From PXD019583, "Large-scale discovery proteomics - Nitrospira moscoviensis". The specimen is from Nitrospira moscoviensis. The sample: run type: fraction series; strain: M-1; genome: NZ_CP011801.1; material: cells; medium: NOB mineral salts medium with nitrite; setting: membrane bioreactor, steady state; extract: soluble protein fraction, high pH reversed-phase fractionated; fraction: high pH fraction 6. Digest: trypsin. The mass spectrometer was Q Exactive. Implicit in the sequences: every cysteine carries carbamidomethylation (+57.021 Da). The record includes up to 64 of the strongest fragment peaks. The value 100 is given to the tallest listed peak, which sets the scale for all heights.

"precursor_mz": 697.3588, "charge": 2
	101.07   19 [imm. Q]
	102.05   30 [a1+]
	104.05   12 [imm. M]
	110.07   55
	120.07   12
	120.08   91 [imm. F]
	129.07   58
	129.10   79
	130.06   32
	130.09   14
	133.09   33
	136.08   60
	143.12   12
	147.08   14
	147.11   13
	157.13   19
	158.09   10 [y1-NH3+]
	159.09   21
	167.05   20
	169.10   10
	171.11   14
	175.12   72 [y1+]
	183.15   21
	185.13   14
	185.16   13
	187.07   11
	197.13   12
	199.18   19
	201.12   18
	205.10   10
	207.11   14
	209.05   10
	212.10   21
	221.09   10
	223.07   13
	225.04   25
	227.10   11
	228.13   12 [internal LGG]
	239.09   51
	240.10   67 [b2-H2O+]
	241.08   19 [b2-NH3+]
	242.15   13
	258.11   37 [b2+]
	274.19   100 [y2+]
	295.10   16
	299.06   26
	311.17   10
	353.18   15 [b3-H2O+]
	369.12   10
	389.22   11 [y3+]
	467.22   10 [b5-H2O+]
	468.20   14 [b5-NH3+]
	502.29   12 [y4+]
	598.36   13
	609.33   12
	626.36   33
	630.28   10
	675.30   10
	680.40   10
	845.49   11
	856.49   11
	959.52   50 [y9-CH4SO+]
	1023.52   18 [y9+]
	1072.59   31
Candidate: EQLGGFLM(ox)LDVR - 0.99
Modified residues: oxidation on M8
Chemical formula: C61H100N16O19S
Calculated mass: 1392.7071 Da
Precursor mass error: -2.9 ppm
Cleavages seen: 6 of 11
Protein match: YCII-related domain-containing protein (NITMOv2_0457, A0A0K2G7F8)
Residues: 76-87
Measured neutral mass: 1392.703 Da
Order not shown by the fragments: E1-Q2, G4-M8